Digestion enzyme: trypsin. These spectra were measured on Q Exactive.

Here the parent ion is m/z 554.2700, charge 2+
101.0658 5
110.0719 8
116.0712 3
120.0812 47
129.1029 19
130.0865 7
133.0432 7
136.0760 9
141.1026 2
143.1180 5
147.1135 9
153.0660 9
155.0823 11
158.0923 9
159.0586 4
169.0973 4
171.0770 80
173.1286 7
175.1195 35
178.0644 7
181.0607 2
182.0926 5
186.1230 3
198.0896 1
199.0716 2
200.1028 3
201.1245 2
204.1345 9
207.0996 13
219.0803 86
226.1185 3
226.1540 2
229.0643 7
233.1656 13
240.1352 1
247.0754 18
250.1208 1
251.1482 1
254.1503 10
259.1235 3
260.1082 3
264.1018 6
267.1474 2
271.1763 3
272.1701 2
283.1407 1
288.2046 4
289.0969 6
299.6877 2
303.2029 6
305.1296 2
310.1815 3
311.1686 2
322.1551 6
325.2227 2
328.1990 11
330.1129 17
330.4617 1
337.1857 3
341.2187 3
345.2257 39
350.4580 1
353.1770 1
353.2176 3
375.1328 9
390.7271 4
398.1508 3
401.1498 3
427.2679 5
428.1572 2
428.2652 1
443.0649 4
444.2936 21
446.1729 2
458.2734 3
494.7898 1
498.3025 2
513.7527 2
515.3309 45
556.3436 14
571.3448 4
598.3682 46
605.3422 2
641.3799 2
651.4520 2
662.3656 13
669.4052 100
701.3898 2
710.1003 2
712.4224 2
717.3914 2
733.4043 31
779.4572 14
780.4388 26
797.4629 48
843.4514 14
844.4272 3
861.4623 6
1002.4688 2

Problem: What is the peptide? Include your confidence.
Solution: DMQAM(ox)AVGLR, probability 0.99

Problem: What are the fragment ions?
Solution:
- 175.1195: y1
- 288.2046: y2
- 345.2257: y3
- 444.2936: y4
- 515.3309: y5
- 662.3656: y6
- 733.4043: y7
- 861.4623: y8
- 247.0754: b2
- 375.1328: b3
- 446.1729: b4
- 158.0923: y1-17
- 271.1763: y2-17
- 328.1990: y3-17
- 427.2679: y4-17
- 498.3025: y5-17
- 598.3682: y6-64
- 669.4052: y7-64
- 797.4629: y8-64
- 229.0643: b2-18
- 428.1572: b4-18
- 219.0803: a2
- 341.2187: internal AVGL

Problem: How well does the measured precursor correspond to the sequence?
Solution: Calculated m/z: 554.2679; error: +3.8 ppm.

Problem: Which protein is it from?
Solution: Tyrosine phenol-lyase (tpl, A0A0B7GY79, Treponema phagedenis), residues 304 to 313.

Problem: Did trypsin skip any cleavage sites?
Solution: Zero.